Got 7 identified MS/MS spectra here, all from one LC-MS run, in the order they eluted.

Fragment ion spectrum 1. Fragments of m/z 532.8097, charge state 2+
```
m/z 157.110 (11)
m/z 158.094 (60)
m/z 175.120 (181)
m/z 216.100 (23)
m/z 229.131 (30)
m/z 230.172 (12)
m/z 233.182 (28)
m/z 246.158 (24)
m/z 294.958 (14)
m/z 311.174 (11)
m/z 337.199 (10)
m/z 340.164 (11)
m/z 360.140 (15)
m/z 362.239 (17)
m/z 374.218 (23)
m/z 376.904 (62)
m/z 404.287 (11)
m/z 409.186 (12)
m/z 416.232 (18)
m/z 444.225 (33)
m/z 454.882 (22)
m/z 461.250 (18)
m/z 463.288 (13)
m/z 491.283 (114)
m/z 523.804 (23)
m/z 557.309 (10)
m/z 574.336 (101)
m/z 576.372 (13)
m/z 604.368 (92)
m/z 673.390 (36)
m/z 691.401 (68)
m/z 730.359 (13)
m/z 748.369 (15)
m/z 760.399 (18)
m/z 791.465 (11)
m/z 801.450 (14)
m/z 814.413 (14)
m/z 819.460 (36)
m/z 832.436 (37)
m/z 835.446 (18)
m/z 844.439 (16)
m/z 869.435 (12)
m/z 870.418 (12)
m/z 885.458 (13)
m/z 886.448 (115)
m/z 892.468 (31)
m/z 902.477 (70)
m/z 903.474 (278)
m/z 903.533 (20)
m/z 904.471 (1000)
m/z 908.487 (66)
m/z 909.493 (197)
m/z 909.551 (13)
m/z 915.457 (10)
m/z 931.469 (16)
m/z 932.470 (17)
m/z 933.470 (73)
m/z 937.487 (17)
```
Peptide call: (+304.21)-GELSQAR - very strong
Formula: C38[13C]7H78N12[15N]2O15 | Precursor error: +9.6 ppm | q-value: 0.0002 | Organism: Mus musculus | Precursor neutral mass: 1063.605 Da
Peak assignments: [(157.11, "y1-H2O"), (158.09, "y1-NH3"), (175.12, "y1"), (229.13, "y2-NH3"), (246.16, "y2"), (362.24, "b1"), (374.22, "y3"), (444.23, "y4-NH3"), (461.25, "y4"), (463.29, "a2"), (491.28, "b2"), (523.80, "prec-H2O++"), (557.31, "y5-NH3"), (574.34, "y5"), (576.37, "a3"), (604.37, "b3"), (673.39, "b4-H2O"), (691.40, "b4"), (791.47, "a5"), (801.45, "b5-H2O"), (819.46, "b5")]

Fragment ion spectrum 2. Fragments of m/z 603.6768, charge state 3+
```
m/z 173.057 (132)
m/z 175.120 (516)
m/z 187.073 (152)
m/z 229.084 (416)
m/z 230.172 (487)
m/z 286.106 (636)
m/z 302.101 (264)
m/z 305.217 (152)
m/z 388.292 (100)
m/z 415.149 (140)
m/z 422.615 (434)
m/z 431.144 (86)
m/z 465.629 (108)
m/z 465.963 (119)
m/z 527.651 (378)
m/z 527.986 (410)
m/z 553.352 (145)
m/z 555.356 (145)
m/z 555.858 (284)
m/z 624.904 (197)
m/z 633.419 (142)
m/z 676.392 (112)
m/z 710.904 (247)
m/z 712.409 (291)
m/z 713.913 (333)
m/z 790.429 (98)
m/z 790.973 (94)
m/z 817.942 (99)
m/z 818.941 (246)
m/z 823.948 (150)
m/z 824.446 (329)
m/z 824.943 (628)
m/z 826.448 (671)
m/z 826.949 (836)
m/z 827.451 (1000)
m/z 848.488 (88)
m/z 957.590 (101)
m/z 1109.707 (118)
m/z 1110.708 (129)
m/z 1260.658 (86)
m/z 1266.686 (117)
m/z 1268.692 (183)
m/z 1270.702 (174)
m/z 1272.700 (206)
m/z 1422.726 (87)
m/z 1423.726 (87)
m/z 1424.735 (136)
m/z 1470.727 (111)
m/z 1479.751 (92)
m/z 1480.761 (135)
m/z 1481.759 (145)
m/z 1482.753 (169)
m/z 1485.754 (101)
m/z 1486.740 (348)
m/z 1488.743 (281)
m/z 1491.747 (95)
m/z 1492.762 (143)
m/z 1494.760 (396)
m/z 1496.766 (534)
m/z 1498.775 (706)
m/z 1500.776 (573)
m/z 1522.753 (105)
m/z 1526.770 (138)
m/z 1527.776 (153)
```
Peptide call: (+42.01)-ADGEEPEK(+304.21)K(+304.21)R - strong
Formula: C65[13C]14H131N17[15N]4O26 | Precursor error: +8.9 ppm | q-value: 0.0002 | Organism: Mus musculus | Precursor neutral mass: 1808.009 Da
Peak assignments: [(175.12, "y1"), (229.08, "b2"), (286.11, "b3"), (305.22, "tag ion"), (415.15, "b4"), (527.65, "y8+++"), (527.99, "y8+++ iso1"), (624.90, "y5-NH3++"), (633.42, "y5++"), (790.97, "y8++"), (848.49, "y9++")]

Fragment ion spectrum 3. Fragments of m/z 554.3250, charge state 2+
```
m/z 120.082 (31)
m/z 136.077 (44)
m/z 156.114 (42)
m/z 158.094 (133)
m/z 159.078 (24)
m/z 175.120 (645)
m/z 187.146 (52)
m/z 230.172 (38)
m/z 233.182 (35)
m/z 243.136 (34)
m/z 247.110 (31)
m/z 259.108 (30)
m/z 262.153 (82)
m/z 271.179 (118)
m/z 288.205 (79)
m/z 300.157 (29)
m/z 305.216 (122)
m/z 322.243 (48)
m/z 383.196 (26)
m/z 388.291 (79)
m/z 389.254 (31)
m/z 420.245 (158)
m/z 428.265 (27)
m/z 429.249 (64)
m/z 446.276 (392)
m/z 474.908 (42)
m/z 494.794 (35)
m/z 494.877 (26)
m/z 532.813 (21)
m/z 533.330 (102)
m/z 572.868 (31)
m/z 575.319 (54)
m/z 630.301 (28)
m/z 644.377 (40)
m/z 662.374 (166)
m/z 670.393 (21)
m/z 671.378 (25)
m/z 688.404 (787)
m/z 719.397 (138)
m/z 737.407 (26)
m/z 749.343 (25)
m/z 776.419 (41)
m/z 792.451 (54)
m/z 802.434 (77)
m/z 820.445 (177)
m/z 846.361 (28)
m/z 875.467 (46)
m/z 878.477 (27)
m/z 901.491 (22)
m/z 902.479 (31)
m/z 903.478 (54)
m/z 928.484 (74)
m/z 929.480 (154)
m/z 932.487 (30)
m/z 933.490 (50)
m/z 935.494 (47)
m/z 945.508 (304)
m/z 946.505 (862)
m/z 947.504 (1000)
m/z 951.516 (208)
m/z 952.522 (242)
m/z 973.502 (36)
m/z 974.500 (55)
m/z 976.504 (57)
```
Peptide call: (+304.21)-DLEGTIR - very strong
Formula: C41[13C]7H83N11[15N]2O16 | Precursor error: +8.9 ppm | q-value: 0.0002 | Organism: Mus musculus | Precursor neutral mass: 1106.635 Da
Peak assignments: [(158.09, "y1-NH3"), (159.08, "internal-GT"), (175.12, "y1"), (243.14, "internal-LE"), (271.18, "y2-NH3"), (288.21, "y2"), (300.16, "internal-LEG"), (305.22, "tag ion"), (389.25, "y3"), (420.25, "b1"), (428.27, "y4-H2O"), (429.25, "y4-NH3"), (446.28, "y4"), (533.33, "b2"), (575.32, "y5"), (662.37, "b3"), (670.39, "y6-H2O"), (671.38, "y6-NH3"), (688.40, "y6"), (719.40, "b4"), (792.45, "a5"), (802.43, "b5-H2O"), (820.45, "b5")]

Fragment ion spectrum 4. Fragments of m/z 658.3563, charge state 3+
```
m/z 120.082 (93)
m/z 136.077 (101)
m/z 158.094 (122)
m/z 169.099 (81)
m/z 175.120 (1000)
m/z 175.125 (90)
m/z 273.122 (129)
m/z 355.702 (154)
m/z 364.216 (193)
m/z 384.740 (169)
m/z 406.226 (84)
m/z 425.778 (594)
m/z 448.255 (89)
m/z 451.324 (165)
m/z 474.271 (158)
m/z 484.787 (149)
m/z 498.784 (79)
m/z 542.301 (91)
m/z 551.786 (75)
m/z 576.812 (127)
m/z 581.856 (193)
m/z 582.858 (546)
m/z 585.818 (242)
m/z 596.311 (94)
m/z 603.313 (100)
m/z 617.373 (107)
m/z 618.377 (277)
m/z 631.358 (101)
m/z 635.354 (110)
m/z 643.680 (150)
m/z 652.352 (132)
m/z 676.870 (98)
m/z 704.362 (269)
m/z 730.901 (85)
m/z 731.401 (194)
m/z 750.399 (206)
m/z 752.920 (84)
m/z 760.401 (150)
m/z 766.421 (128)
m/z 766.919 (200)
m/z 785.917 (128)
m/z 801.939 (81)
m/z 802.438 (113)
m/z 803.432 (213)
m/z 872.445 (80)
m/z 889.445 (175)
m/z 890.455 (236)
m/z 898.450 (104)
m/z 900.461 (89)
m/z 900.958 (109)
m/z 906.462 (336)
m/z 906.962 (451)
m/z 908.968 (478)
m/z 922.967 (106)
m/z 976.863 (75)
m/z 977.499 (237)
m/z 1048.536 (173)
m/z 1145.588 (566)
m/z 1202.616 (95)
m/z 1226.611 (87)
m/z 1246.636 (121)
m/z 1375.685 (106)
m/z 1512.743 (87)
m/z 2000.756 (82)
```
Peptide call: (+304.21)-RHETPASSVTEALDR - very strong
Formula: C76[13C]7H138N24[15N]2O29 | Precursor error: +8.7 ppm | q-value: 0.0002 | Organism: Mus musculus | Precursor neutral mass: 1972.047 Da
Peak assignments: [(158.09, "y1-NH3"), (169.10, "internal-PA"), (175.12, "y1"), (273.12, "y2-NH3"), (355.70, "b3-NH3++"), (364.22, "b3++"), (406.23, "b4-NH3++"), (474.27, "y4"), (498.78, "b6++"), (542.30, "b7++"), (576.81, "b8-H2O++"), (585.82, "b8++"), (603.31, "y5"), (635.35, "b9++"), (652.35, "prec-H2O+++"), (676.87, "b10-H2O++"), (704.36, "y6"), (750.40, "b11++"), (785.92, "b12++"), (803.43, "y7"), (977.50, "y9"), (1048.54, "y10"), (1145.59, "y11"), (1246.64, "y12"), (1375.69, "y13"), (1512.74, "y14")]

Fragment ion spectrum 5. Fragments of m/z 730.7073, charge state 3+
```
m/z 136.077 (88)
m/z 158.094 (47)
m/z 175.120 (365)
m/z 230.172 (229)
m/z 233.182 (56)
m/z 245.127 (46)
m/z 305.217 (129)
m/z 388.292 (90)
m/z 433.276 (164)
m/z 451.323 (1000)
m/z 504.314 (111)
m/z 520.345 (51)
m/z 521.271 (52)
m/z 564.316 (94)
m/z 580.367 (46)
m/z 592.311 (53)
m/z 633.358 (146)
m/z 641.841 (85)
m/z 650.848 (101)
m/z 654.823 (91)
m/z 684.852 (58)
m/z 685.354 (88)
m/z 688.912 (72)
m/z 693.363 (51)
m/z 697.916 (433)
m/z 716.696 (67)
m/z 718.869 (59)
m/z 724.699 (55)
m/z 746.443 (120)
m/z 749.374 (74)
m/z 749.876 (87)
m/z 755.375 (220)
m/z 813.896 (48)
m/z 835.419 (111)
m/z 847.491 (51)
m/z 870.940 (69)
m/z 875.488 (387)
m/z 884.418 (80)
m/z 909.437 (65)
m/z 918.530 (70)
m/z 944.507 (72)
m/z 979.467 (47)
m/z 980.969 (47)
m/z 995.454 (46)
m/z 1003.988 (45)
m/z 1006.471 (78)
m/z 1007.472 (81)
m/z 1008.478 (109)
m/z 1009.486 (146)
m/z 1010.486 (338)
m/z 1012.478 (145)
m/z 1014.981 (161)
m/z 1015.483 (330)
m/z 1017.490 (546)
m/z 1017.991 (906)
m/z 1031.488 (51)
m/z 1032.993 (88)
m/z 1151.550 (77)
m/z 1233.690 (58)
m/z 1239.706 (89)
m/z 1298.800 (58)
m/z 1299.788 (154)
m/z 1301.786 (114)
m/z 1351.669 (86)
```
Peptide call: (+304.21)-MQEESLRQEYAASTSR - very strong
Formula: C84[13C]7H149N25[15N]2O33S | Precursor error: +13.4 ppm | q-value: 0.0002 | Organism: Mus musculus | Precursor neutral mass: 2189.100 Da
Peak assignments: [(136.08, "imm Y"), (158.09, "y1-NH3"), (175.12, "y1"), (245.13, "y2-NH3"), (305.22, "tag ion"), (521.27, "y5"), (564.32, "b2"), (592.31, "y6"), (684.85, "y12++"), (685.35, "y12++ iso1"), (693.36, "b3"), (724.70, "prec-H2O+++"), (749.37, "y13++"), (749.88, "y13++ iso1"), (755.38, "y7"), (813.90, "y14++"), (835.42, "b11++"), (870.94, "b12++"), (884.42, "y8"), (909.44, "b5"), (995.45, "y9-NH3"), (1012.48, "y9"), (1151.55, "y10-NH3"), (1351.67, "y12-NH3")]

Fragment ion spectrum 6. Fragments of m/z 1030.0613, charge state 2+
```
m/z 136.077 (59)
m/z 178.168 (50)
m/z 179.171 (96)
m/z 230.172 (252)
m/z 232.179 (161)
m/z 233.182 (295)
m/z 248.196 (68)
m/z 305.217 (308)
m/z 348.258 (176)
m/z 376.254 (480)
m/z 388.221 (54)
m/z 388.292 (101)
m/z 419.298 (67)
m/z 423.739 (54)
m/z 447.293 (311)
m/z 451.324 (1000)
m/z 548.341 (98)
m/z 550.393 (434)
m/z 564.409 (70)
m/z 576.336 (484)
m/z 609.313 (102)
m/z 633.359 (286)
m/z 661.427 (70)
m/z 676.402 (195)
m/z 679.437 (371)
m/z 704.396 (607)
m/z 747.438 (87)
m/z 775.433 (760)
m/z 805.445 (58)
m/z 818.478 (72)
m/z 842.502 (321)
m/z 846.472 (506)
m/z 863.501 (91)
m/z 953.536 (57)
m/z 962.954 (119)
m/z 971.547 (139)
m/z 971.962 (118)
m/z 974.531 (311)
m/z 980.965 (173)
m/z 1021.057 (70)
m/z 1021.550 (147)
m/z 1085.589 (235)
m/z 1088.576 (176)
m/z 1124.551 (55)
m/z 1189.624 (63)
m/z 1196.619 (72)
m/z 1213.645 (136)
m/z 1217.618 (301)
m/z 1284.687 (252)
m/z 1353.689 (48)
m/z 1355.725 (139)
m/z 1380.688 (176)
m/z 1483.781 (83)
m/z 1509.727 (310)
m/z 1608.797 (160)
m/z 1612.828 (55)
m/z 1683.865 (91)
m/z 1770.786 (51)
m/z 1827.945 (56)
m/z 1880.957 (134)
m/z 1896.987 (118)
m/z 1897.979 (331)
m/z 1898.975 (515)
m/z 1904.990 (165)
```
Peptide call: (+304.21)-AAEGAAAQNEYEVK(+304.21) - very strong
Formula: C77[13C]14H145N19[15N]4O30 | Precursor error: +9.8 ppm | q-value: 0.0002 | Organism: Mus musculus | Precursor neutral mass: 2058.108 Da
Peak assignments: [(136.08, "imm Y"), (305.22, "tag ion"), (348.26, "a1"), (376.25, "b1"), (419.30, "a2"), (447.29, "b2"), (451.32, "y1"), (548.34, "a3"), (550.39, "y2"), (576.34, "b3"), (633.36, "b4"), (661.43, "y3-H2O"), (676.40, "a5"), (679.44, "y3"), (704.40, "b5"), (747.44, "a6"), (775.43, "b6"), (818.48, "a7"), (842.50, "y4"), (846.47, "b7"), (953.54, "y5-H2O"), (971.55, "y5"), (974.53, "b8"), (1021.06, "prec-H2O++"), (1021.55, "prec-NH3++"), (1085.59, "y6"), (1088.58, "b9"), (1189.62, "a10"), (1196.62, "y7-NH3"), (1213.65, "y7"), (1217.62, "b10"), (1284.69, "y8"), (1355.73, "y9"), (1380.69, "b11"), (1483.78, "y11"), (1509.73, "b12"), (1608.80, "b13"), (1612.83, "y12"), (1683.87, "y13")]

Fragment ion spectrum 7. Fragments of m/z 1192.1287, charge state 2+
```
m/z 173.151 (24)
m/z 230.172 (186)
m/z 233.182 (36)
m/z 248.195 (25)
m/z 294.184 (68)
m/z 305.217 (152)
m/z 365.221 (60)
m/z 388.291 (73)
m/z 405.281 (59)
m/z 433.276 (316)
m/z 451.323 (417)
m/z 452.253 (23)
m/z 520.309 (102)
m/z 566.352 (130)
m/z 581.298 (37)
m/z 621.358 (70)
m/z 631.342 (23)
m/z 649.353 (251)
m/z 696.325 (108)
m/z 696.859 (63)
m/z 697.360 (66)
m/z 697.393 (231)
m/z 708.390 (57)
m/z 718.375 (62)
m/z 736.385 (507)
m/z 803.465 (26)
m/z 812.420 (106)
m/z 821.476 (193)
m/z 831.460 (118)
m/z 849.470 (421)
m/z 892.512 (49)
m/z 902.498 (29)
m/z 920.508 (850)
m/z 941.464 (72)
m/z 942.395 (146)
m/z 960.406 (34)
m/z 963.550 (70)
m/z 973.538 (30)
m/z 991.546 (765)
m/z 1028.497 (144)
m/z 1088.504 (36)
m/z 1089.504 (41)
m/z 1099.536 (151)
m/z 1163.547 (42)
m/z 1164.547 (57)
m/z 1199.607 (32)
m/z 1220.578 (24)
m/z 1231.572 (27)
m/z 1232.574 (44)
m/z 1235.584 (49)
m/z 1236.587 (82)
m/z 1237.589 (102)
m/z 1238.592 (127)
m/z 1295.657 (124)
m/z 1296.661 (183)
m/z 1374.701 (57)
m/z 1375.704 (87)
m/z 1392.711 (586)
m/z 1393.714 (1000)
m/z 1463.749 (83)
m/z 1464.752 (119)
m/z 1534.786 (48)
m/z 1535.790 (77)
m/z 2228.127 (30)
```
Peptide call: (+304.21)-QSESIAAPPVASEDMDK(+304.21) - very strong
Formula: C89[13C]14H169N21[15N]4O36S | Precursor error: +8.2 ppm | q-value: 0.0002 | Organism: Mus musculus | Precursor neutral mass: 2382.243 Da
Peak assignments: [(294.18, "internal-PPV"), (305.22, "tag ion"), (365.22, "internal-APPV"), (405.28, "a1"), (433.28, "b1"), (451.32, "y1"), (452.25, "internal-PPVAS"), (520.31, "b2"), (566.35, "y2"), (581.30, "internal-PPVASE"), (621.36, "a3"), (631.34, "b3-H2O"), (649.35, "b3"), (696.86, "y10++"), (697.36, "y10++ iso1"), (697.39, "y3"), (708.39, "a4"), (718.38, "b4-H2O"), (736.39, "b4"), (812.42, "y4"), (821.48, "a5"), (831.46, "b5-H2O"), (849.47, "b5"), (892.51, "a6"), (902.50, "b6-H2O"), (920.51, "b6"), (941.46, "y5"), (963.55, "a7"), (973.54, "b7-H2O"), (991.55, "b7"), (1028.50, "y6"), (1099.54, "y7"), (1295.66, "y9"), (1296.66, "y9 iso1"), (1374.70, "y10-H2O"), (1375.70, "y10-H2O iso1"), (1392.71, "y10"), (1463.75, "y11"), (1464.75, "y11 iso1"), (1534.79, "y12"), (1535.79, "y12 iso1")]

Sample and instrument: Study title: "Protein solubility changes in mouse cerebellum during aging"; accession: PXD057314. Species: Mus musculus. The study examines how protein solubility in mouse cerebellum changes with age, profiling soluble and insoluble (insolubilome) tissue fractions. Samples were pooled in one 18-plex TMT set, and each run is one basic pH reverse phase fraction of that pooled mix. Recorded for this sample: run type: fraction series; material: cerebellum; fraction: 42. Proteins were proteolysed with trypsin. The instrument was Orbitrap Exploris 480, and the fragmentation method was HCD.